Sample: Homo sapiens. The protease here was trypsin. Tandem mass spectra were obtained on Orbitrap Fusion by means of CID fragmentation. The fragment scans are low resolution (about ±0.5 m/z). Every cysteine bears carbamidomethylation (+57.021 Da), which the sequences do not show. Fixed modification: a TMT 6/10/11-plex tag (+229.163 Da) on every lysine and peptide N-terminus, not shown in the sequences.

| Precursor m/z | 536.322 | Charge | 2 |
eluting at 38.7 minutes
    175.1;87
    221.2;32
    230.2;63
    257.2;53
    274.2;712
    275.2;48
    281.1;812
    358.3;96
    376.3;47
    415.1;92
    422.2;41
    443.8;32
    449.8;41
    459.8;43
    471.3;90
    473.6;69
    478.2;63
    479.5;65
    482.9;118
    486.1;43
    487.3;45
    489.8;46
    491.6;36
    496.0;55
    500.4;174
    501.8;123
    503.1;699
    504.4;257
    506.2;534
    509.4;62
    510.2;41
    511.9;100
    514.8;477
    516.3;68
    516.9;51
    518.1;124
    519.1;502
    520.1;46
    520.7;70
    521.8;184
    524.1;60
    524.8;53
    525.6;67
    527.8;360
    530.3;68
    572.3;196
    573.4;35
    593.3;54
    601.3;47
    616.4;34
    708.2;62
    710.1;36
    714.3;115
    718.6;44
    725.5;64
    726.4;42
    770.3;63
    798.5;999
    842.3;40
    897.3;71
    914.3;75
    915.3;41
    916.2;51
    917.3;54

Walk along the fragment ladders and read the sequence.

The precursor, m/z 536.322 with charge state 2+, has neutral mass 1070.629 Da.

Series: y; read from: C-terminus; start: water plus a proton (19.018):
y1 175.1: +156.1 = R
y2 274.2: +99.1 = V
y4 500.4: +226.2 = perhaps E + P, or L/I + L/I (order unknown)
y5 601.3: +100.9 = T
y6 714.3: +113.0 = L/I
Taking the last y ion from MH+ leaves 357.3 = Q with the terminal +229.16

The b series is read from the N-terminus and starts from a proton (1.007):
b1 358.3: +357.3 = Q with the terminal +229.16
b2 471.3: +113.0 = L/I
b3 572.3: +101.0 = T
b5 798.5: +226.2 = perhaps E + P, or L/I + L/I (order unknown)
Gap between the last b ion and the whole peptide (MH+, less water): 255.1 = perhaps R + V (order unknown)

Combined: QLT[gap 226.2]VR. These steps give only the mass of each gap. Any L could be I.

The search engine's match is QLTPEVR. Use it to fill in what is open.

PE weighs 226.095, for the gap of 226.2.
The peptide's calculated mass is 1070.629 Da.

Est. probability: 0.95
Fragment matches: y1 175.1, y2 274.2, y4 500.4, y5 601.3, y6 714.3, b1 358.3, b2 471.3, b3 572.3, b5 798.5, y2-NH3 257.2, precursor-H2O²⁺ 527.8, b3 iso1 573.4